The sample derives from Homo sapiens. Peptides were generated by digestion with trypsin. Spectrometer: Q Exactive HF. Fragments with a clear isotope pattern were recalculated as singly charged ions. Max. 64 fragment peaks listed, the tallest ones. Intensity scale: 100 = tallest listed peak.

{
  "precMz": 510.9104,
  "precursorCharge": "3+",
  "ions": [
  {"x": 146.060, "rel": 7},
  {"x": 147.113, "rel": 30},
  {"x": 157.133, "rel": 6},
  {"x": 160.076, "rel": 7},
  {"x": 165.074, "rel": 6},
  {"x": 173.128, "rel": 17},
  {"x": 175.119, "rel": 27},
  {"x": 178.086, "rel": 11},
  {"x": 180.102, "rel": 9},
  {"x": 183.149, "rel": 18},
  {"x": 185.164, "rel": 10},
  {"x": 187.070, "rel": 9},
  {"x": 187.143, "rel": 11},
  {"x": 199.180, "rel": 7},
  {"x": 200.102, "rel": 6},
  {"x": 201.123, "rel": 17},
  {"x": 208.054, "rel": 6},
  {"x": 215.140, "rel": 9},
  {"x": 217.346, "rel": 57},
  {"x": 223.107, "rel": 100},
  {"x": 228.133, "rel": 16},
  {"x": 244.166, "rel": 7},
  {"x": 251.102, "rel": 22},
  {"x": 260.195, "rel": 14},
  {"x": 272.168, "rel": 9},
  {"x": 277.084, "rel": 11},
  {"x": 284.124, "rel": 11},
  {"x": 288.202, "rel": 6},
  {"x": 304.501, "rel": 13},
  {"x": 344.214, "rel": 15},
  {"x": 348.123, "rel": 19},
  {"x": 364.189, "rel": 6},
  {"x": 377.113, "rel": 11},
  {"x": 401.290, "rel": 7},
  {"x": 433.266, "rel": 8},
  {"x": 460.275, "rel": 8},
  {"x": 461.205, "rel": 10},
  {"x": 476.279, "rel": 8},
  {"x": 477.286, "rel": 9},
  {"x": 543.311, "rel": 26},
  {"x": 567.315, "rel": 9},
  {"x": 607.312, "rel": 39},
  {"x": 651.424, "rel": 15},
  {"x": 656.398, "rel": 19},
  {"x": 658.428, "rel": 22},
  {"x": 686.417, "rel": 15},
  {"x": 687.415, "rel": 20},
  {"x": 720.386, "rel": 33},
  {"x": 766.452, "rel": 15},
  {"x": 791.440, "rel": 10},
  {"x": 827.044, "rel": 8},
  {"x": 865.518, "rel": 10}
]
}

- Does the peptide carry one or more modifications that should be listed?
  Yes. What should be reported: oxidation on M5 and oxidation on M9.

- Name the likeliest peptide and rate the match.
  SYLNM(ox)DAIM(ox)EAIK
Probability: 99%
Alternative assignments: none

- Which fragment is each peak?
  147.113: y1, 260.195: y2, 460.275: y4, 607.312: y5, 720.386: y6, 791.440: y7, 251.102: b2, 364.189: b3, 543.311: y5-CH4SO, 656.398: y6-CH4SO, 461.205: b4-NH3, 223.107: a2, 348.123: internal-M(ox)EA, 377.113: internal-NM(ox)D

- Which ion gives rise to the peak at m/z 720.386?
  m/z 720.386 is identified as y6, representing the last 6 residues (IMEAIK), charge 1+.

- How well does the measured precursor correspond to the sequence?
  Theory gives m/z 510.9108; the error is then -0.8 ppm.

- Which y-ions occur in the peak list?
  y1, y2, y4, y5, y6 and y7.

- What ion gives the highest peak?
  m/z 223.107, ion a2, the first 2 residues (SY), charge 1+, minus CO.